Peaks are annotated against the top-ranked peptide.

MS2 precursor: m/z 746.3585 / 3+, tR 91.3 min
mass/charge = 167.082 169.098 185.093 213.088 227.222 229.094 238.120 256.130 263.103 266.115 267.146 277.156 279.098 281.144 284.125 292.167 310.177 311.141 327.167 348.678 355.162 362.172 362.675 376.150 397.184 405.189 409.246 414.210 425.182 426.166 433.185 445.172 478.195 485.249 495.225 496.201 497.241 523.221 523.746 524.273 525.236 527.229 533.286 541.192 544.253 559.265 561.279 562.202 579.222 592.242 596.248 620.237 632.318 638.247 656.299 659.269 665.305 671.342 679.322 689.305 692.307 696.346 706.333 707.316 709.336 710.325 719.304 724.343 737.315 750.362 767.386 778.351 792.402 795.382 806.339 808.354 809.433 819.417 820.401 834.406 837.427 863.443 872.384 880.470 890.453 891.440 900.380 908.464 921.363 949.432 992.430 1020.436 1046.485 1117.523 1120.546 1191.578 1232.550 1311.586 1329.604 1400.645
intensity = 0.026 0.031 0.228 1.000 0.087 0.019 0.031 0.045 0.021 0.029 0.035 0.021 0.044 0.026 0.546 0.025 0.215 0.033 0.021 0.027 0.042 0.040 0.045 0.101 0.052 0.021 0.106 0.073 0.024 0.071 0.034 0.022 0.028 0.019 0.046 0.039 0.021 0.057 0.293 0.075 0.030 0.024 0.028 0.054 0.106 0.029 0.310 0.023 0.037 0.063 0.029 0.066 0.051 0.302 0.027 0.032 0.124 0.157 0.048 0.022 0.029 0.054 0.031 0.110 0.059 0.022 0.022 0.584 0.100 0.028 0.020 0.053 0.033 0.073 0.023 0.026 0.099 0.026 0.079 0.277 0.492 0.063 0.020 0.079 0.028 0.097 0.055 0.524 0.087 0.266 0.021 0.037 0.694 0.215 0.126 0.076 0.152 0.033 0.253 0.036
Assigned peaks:
- 310.177: y2
- 409.246: y3
- 524.273: y4
- 671.342: y5
- 834.406: y6
- 949.432: y7
- 1046.485: y8
- 523.746: y8^2
- 1117.523: y9
- 559.265: y9^2
- 1232.550: y10
- 1329.604: y11
- 665.305: y11^2
- 1400.645: y12
- 414.210: b4
- 561.279: b5
- 281.144: b5^2
- 724.343: b6
- 362.675: b6^2
- 837.427: b7
- 908.464: b8
- 1120.546: b10
- 1191.578: b11
- 292.167: y2-H2O
- 327.167: y5-H2O^2
- 1311.586: y11-H2O
- 656.299: y11-H2O^2
- 692.307: y12-NH3^2
- 169.098: b2-NH3
- 397.184: b4-NH3
- 544.253: b5-NH3
- 706.333: b6-H2O
- 707.316: b6-NH3
- 819.417: b7-H2O
- 820.401: b7-NH3
- 890.453: b8-H2O
- 891.440: b8-NH3
- 533.286: a5
- 696.346: a6
- 809.433: a7
- 880.470: a8
- 185.093: int(PD-CO)
- 213.088: int(PD)
- 229.094: int(NN)
- 263.103: int(FD)
- 277.156: int(YI)
- 279.098: int(DY)
- 284.125: int(APD)
- 311.141: int(FY)
- 355.162: int(APDA)
- 362.172: int(FDV)
- 376.150: int(PDY)
- 425.182: int(NFY)
- 426.166: int(DYF)
- 433.185: int(GNNF)
- 496.201: int(PDAPD)
- 523.221: int(PDYF)
- 525.236: int(YFDV)
- 541.192: int(DYFD)
- 638.247: int(PDYFD)
- 659.269: int(PDAPDY)
- 737.315: int(PDYFDV)
Possible identities:
1) KGNNFYIAPDAPDYFDVYK (secure)
Mods: none
Formula: C106H145N23O31
Explained intensity: 86%
Bonds covered: 14 of 18
Species: Danio rerio
Observed mass: 2236.054 Da

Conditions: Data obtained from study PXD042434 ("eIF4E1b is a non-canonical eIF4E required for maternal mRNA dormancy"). The analysed material came from Danio rerio. The peptides come from proteins digested with trypsin. Fragmentation | HCD.